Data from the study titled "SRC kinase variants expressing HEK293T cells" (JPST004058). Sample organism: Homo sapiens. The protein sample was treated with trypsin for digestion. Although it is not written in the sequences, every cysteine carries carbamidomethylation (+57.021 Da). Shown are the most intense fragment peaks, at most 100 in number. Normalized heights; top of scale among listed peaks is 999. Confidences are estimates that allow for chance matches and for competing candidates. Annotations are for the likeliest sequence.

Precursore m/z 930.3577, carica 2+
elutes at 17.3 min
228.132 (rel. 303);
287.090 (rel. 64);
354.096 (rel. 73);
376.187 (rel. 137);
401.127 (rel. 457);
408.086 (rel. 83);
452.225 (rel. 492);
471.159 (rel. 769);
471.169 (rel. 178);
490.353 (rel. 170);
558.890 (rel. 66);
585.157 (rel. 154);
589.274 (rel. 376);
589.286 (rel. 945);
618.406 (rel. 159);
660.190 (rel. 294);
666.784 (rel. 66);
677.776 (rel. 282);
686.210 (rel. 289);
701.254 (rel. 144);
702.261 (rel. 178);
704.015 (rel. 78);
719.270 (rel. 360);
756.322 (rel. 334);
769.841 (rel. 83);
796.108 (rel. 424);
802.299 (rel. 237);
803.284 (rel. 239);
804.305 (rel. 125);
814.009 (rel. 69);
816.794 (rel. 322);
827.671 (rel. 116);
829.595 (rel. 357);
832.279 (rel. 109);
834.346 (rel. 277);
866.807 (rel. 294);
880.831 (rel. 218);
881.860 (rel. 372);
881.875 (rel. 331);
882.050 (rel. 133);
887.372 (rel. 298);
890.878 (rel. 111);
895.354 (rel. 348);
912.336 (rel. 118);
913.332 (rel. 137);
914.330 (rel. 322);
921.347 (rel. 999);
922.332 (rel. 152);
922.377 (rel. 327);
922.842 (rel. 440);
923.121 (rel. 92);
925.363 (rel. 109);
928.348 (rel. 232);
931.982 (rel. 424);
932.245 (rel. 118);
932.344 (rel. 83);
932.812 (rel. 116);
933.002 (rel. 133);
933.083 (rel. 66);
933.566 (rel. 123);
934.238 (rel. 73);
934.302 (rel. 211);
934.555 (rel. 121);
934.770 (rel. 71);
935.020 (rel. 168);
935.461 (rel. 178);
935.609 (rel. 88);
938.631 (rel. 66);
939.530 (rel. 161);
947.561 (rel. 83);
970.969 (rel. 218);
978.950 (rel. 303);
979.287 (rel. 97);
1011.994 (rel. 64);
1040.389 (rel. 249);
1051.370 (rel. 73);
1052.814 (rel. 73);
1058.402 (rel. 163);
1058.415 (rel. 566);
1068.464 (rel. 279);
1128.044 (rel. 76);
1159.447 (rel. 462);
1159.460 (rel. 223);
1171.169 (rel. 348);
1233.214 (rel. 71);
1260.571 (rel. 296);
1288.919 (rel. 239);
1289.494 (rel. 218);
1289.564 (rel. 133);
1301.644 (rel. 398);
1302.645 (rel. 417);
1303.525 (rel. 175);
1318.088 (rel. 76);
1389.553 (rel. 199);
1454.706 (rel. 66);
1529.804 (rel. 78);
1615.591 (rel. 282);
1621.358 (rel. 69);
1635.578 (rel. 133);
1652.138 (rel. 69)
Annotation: 452.225 [y3] | 589.286 [y4] | 1058.415 [y7] | 1159.460 [y8] | 1389.553 [y10] | 816.794 [y11^2+] | 880.831 [y12^2+] | 228.132 [b2] | 471.159 [b3] | 701.254 [b5] | 802.299 [b6] | 912.336 [y6-NH3] | 1040.389 [y7-H2O] | 913.332 [b7-H2O] | 914.330 [b7-NH3] | 921.347 [parent-H2O^2+]
Best match: VQY(ph)TETEPY(ph)HNYR
Confidence: 0.99
Molecular formula: C76H108N20O31P2 | Mass error: +2.4 ppm | From protein: Zinc finger CCCH domain-containing protein 18 (ZC3H18, Q86VM9) | Position in protein: 390-402 | Neutral mass: 1858.701 Da | Order not fixed by the main ion series: T4-E5, E7-Y9, N11-R13